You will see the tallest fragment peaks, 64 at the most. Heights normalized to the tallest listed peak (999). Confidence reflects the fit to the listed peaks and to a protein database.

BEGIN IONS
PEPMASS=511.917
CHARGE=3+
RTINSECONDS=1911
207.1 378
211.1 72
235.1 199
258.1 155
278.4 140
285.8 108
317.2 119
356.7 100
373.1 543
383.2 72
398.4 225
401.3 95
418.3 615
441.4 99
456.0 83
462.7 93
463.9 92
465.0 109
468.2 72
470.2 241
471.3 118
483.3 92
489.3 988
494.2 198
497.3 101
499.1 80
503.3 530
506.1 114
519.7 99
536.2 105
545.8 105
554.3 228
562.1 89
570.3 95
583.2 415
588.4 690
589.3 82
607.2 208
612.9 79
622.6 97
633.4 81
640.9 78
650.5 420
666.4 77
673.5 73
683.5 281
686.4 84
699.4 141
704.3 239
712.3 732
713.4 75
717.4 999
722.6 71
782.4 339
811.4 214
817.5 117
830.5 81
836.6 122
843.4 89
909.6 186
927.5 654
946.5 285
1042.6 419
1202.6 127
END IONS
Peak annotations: 317.2 y3; 418.3 y4; 489.3 y5; 588.4 y6; 717.4 y7; 830.5 y8; 927.5 y9; 1042.6 y10; 1202.6 y11; 650.5 y12^2+; 235.1 b2; 607.2 b5; 704.3 b6; 817.5 b7; 946.5 b8; 570.3 y6-H2O; 699.4 y7-H2O; 909.6 y9-H2O; 686.4 b6-H2O; 207.1 a2; 506.1 precursor-H2O^3+; 589.3 y6 M+1
Putative peptide: AYPC(cam)DPIEVATAAR 99%
Modifications: carbamidomethylation on C4
Monoisotopic mass: 1532.7293 Da
Share of listed intensity explained: 51%
Residues whose order the peaks leave open: A1-Y2, A12-R14

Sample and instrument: Sample details: run type: fraction series; organism: Candidatus Nanohaloarchaeum antarcticus with Halorubrum lacusprofundi (enrichment co-culture); material: cells (whole cell protein extract); extract: SDS-PAGE gel slice, in-gel trypsin digest; fraction: gel slice below 52 kDa. The digesting enzyme was trypsin. Instrument used: Orbitrap Fusion Lumos. Fragment m/z values are accurate only to about 0.5.